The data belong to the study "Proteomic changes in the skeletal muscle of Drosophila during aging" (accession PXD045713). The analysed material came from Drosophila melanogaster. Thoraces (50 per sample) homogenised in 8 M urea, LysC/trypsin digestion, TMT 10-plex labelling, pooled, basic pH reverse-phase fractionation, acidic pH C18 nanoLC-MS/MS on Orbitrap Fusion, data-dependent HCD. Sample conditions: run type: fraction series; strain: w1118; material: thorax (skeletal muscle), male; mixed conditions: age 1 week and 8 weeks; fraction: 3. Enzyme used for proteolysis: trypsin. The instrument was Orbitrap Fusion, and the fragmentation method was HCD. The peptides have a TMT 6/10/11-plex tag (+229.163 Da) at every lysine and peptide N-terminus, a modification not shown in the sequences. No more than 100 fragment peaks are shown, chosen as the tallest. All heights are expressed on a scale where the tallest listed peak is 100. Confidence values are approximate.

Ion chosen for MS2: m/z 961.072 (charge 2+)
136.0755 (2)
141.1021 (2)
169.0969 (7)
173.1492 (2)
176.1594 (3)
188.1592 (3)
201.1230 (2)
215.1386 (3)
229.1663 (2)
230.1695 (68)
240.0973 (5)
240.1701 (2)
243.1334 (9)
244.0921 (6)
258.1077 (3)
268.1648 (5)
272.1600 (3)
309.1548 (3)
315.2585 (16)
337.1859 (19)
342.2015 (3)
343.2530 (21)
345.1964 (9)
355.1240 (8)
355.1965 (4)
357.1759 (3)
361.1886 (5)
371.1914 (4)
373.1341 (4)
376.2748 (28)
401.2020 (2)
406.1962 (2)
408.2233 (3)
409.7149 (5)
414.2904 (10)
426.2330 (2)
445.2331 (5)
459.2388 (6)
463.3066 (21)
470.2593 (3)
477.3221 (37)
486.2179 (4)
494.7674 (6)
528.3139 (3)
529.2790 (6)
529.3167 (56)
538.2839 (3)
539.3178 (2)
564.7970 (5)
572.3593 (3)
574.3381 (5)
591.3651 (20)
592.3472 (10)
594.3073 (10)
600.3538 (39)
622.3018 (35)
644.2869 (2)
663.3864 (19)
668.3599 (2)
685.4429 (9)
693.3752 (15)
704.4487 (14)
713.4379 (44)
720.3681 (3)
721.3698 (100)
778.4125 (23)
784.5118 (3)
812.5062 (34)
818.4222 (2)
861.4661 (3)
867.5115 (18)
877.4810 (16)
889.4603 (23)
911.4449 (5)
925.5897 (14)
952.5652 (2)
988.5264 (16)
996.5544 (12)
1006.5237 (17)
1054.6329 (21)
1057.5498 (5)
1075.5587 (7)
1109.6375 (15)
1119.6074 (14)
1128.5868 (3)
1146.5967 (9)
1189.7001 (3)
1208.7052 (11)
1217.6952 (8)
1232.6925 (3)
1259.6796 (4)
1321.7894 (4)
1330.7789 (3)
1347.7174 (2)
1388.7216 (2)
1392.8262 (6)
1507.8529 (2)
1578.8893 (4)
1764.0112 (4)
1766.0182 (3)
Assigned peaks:
y1 +K 376.27
y2 +S 463.31
y3 +Q 591.37
y4 +L 704.45
y5 +Y 867.51
y6 +E 996.55
y7 +L 1109.64
y8 +V 1208.71
y9 +I 1321.79
y10 +A 1392.83
y11 +D 1507.85
y12 +A 1578.89
b1 +I 343.25
b2 +A 414.29
b3 +D 529.32
b4 +A 600.35
b5 +I 713.44
b6 +V 812.51
b7 +L 925.59
b8 +E 1054.63
b9 +Y 1217.70
b10 +L 1330.78
y3-17 574.34
a1 315.26
a4 572.36
a5 685.44
a6 784.51
a9 1189.70
prec-17^2+ 952.57
int. ADA 258.11
int. VLE 342.20
int. ADAI 371.19
int. LEY 406.20
Imm-Y 136.08
whole tag 230.17
ID: IADAIVLEYLQSK (prob. 0.99)
Theoretical neutral mass: 1920.1338 Da
Matched intensity: 48%
Order not shown by the fragments: none